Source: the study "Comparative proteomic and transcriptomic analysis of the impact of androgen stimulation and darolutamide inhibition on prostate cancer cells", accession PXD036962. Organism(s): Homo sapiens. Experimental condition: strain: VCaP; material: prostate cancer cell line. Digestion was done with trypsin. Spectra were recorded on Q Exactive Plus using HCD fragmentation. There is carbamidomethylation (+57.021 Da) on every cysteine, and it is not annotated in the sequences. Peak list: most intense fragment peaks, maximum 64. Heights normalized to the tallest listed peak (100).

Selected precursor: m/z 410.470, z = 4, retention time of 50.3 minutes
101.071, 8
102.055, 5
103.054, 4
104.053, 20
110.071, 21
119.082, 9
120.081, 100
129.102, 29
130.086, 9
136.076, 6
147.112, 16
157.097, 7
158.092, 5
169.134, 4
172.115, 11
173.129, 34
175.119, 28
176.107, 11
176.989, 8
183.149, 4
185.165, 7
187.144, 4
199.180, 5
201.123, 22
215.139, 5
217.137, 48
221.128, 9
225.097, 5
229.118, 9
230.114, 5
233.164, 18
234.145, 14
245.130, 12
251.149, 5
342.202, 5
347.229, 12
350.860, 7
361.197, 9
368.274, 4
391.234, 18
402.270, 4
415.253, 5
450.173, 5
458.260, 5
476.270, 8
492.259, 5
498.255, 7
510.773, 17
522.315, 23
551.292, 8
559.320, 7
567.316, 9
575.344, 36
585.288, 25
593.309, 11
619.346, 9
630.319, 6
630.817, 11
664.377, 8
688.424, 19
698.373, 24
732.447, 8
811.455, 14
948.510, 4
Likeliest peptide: LFTQNSHLISHWR
Match probability: 99%
Runners-up: -
Modified residues: none; Bonds covered: 7 of 12; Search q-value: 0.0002; Order taken from the database: L1-S6
Peak annotations: {"175.119": "y1", "361.197": "y2", "498.255": "y3", "585.288": "y4", "698.373": "y5", "811.455": "y6", "948.510": "y7", "158.092": "y1-NH3", "630.319": "y10-H2O²⁺", "233.164": "a2", "101.071": "immonium Q", "110.071": "immonium H", "120.081": "immonium F"}